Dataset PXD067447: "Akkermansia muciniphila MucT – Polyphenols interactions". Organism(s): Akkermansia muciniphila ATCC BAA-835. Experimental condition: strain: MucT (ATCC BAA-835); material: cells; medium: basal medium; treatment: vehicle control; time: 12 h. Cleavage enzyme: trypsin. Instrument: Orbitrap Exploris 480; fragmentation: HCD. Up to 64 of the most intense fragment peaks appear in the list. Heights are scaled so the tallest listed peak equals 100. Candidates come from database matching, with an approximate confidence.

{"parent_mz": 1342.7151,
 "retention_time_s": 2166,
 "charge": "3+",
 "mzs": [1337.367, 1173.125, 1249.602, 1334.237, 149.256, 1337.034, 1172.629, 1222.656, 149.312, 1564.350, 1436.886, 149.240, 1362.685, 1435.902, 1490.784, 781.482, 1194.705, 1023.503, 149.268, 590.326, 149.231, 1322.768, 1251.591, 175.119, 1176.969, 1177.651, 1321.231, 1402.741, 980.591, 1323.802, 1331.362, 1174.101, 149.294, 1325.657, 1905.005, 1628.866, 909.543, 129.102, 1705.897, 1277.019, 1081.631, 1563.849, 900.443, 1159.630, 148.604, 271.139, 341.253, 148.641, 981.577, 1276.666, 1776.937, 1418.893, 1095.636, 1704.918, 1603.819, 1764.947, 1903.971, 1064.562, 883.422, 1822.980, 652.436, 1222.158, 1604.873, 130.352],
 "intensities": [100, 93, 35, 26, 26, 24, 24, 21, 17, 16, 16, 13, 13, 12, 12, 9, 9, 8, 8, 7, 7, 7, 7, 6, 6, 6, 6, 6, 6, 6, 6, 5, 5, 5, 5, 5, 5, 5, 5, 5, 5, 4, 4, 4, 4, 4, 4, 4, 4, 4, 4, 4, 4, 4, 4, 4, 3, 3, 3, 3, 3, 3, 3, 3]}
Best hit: QAAIDSGKEPIIGVNKYRLEQEAQIDILEVDNTTVR [60%]
Fragment matches:
* 175.119 = y1
* 271.139 = b3
* 590.326 = y5
* 883.422 = b9-NH3
* 900.443 = b9
* 1159.630 = y10
* 1337.034 = prec-NH3³⁺
* 1337.367 = prec-NH3³⁺ iso1
* 1490.784 = b27²⁺
* 1563.849 = y27²⁺
* 1604.873 = b16-NH3
* 1905.005 = y34-H2O²⁺
Probably mixed in: LKVPTLEGAATIKLPEGTQNGMIFR (2+), giving b3 341.253, b6 652.436, b7 781.482, b9 909.543, y9 1023.503, b11 1081.631, b12 1194.705, y11 1249.602, y12 1362.685, y15 1704.918